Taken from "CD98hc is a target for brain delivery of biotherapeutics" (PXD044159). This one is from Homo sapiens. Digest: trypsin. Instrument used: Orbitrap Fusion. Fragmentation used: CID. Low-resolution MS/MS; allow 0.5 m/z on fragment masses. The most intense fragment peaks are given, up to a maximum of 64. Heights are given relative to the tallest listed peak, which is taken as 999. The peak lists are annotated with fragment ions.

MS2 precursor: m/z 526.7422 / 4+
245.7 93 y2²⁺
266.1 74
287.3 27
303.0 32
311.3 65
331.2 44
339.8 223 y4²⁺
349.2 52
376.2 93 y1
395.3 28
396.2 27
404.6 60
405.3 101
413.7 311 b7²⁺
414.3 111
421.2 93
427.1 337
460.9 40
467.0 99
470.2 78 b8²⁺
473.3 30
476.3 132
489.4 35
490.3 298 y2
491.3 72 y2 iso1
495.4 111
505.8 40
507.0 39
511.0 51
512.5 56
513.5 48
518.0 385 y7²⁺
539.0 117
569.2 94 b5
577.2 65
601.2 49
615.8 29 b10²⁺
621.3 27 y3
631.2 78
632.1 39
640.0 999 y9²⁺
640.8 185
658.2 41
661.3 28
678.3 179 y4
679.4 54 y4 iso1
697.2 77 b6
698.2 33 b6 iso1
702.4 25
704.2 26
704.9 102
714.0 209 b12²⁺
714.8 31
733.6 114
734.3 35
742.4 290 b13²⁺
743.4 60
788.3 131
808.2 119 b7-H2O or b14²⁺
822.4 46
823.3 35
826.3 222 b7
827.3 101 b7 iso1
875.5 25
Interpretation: HSQTDQEP(ox)MC(cam)PVGMNK(tmt)
Certainty: 60%
Alternatives: HSQTDQEPM(ox)C(cam)PVGMNK(tmt) [40%]
From protein: Collagen alpha-2(IV) chain (COL4A2, P08572)
Residues: 1495-1510